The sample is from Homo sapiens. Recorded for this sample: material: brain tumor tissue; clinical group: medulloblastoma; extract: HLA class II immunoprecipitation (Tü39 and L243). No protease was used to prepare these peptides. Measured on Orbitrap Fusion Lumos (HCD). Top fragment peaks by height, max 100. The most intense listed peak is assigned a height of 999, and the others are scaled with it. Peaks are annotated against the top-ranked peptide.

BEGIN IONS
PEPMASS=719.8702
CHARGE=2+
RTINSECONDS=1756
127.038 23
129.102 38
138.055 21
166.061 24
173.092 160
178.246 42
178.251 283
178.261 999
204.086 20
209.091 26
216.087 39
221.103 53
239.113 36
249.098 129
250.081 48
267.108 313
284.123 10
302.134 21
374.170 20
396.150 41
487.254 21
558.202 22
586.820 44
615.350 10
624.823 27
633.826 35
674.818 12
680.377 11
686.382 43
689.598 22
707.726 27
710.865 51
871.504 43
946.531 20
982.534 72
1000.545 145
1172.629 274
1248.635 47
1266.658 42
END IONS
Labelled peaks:
  267.11 b2+
  1172.63 y11+
  173.09 y2+
  249.10 b2-H2O+
  710.87 p-H2O++
  1248.64 b11-H2O+
  586.82 y11++
  686.38 y7+
  239.11 a2+
  633.83 b11++
  624.82 b11-H2O++
  487.25 y5+
  302.13 y3+
  946.53 y9+
  374.17 internal PEF
  284.12 y3-H2O+
  615.35 internal PEFLK
Leading candidate: EHPEFLKAGKEPG, probability 0.99
Mods: none
Elemental formula: C65H99N17O20
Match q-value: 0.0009
Order not shown by the fragments: E1-H2, P3-E4, F5-L6, K7-A8, G9-K10, P12-G13